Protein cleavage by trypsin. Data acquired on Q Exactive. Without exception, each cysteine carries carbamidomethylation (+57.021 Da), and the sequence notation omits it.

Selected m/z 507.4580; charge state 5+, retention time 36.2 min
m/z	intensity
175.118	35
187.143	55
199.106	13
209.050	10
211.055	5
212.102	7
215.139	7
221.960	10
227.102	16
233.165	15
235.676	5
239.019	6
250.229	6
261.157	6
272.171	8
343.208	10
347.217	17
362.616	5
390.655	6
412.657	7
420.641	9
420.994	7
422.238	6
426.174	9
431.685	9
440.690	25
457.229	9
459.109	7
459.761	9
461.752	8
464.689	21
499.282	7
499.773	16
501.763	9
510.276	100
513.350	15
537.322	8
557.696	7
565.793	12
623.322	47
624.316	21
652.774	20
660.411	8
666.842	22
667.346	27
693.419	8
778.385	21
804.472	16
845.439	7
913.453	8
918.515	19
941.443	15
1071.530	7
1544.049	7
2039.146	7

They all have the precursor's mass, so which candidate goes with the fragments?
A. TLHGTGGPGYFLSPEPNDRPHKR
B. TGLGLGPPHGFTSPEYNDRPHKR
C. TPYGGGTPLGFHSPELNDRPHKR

A
b and y ions matched to peaks: 12 for A, 6 for B and 7 for C.

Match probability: 99%
Ions assigned: 175.118 [y1], 537.322 [y4], 693.419 [y5], 347.217 [y5 2+], 461.752 [y7 2+], 623.322 [y10 2+], 666.842 [y11 2+], 215.139 [b2], 510.276 [b5], 624.316 [b7], 778.385 [b9], 941.443 [b10], 501.763 [y8-NH3 2+], 565.793 [y9-H2O 2+], 187.143 [a2], 913.453 [a10], 199.106 [internal PE-CO], 212.102 [internal PN], 227.102 [internal PE], 233.165 [internal FL-CO], 261.157 [internal FL], 667.346 [y11 2+ isotope]